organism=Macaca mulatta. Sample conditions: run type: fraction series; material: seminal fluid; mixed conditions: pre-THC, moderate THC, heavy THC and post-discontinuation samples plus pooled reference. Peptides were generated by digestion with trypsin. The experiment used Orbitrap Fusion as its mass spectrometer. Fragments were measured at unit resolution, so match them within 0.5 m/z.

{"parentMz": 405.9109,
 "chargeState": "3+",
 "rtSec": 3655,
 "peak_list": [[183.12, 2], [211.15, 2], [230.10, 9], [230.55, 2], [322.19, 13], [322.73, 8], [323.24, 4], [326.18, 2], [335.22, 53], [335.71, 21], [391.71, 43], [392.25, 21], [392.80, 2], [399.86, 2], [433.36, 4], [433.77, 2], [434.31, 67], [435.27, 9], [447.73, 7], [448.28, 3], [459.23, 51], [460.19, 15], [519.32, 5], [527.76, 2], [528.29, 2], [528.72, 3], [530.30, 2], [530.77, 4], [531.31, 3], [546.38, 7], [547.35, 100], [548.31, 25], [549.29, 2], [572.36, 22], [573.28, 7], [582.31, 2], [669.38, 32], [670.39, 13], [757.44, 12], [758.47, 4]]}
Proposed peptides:
1. [TMTpro]-EIPLHFR, probability 99%
Modifications: a TMTpro tag on the N-terminus
Monoisotopic mass: 1214.7096 Da
Error: +1.0 ppm
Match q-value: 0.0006
From protein: Peptidase metallopeptidase domain-containing protein (EGK_05766, A0A8J8XUI8)
Measured neutral mass: 1214.711 Da
Labelled peaks: b2 547.35; b1 434.31; y5^2 335.22; y3 459.23; y6^2 391.71; y5 669.38; b2 13C 548.31; y4 572.36; y3 13C 460.19; y2 322.19; y5 13C 670.39; b4 757.44; b1 13C 435.27; y3^2 230.10; b3^2 322.73; b5^2 447.73; y4 13C 573.28; a2 519.32; b4 13C 758.47